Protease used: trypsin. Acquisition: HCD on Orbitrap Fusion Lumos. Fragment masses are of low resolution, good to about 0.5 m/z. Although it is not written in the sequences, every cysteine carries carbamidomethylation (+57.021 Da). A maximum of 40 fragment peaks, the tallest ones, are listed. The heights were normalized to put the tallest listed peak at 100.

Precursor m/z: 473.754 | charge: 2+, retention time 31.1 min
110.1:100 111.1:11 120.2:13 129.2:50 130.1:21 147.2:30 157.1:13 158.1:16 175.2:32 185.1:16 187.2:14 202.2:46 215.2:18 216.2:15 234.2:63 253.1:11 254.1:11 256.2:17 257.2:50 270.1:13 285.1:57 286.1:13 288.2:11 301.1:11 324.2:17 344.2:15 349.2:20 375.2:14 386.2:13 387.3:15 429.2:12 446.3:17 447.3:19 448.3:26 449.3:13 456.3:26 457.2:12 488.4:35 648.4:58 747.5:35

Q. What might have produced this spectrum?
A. HFTLVDSK (almost certain)

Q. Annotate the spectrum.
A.
immonium F: 120.2
y1-H2O: 129.2
y1: 147.2
y2: 234.2
a2: 257.2
b2: 285.1
y3: 349.2
b3: 386.2
y4: 448.3